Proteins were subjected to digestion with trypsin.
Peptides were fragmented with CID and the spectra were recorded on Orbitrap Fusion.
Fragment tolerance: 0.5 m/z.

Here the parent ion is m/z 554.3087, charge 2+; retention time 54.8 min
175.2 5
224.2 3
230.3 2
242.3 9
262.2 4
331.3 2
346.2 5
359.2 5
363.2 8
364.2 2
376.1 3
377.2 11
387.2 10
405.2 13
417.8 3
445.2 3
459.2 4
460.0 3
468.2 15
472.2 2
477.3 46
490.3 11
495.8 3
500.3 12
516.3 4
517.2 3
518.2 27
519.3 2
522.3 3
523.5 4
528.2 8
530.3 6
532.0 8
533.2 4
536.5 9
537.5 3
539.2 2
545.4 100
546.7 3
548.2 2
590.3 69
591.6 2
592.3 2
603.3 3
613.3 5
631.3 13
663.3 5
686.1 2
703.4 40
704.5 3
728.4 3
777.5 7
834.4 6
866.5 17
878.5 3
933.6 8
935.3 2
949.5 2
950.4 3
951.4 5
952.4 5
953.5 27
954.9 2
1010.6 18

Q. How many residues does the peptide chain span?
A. A total of 8 residues.

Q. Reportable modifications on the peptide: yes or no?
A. Yes, this peptide has a TMT 6/10/11-plex tag on the N-terminus.

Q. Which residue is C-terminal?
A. The residue is arginine (R).

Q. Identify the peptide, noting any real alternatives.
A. [+229.1629]-TNAFNGVR, 0.99

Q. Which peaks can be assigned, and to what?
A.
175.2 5 y1
224.2 3 ?
230.3 2 ?
242.3 9 ?
262.2 4 ?
331.3 2 ?
346.2 5 ?
359.2 5 ?
363.2 8 ?
364.2 2 ?
376.1 3 ?
377.2 11 ?
387.2 10 ?
405.2 13 ?
417.8 3 ?
445.2 3 ?
459.2 4 ?
460.0 3 ?
468.2 15 ?
472.2 2 ?
477.3 46 ?
490.3 11 ?
495.8 3 ?
500.3 12 ?
516.3 4 b3
517.2 3 ?
518.2 27 ?
519.3 2 ?
522.3 3 ?
523.5 4 ?
528.2 8 ?
530.3 6 ?
532.0 8 ?
533.2 4 ?
536.5 9 ?
537.5 3 ?
539.2 2 ?
545.4 100 precursor-H2O 2+
546.7 3 ?
548.2 2 ?
590.3 69 ?
591.6 2 ?
592.3 2 ?
603.3 3 ?
613.3 5 ?
631.3 13 ?
663.3 5 ?
686.1 2 ?
703.4 40 ?
704.5 3 ?
728.4 3 ?
777.5 7 ?
834.4 6 b6
866.5 17 ?
878.5 3 ?
933.6 8 b7
935.3 2 ?
949.5 2 ?
950.4 3 ?
951.4 5 ?
952.4 5 ?
953.5 27 ?
954.9 2 ?
1010.6 18 ?

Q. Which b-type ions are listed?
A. b3, b6 and b7.

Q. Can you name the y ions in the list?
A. y1.

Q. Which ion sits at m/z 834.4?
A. m/z 834.4 represents b6, namely the first 6 residues (TNAFNG), charge 1+.

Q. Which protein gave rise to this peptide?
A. Protein transport protein SEC23 (PAPYR_4049, A0ABQ8UL90), residues 175 to 182.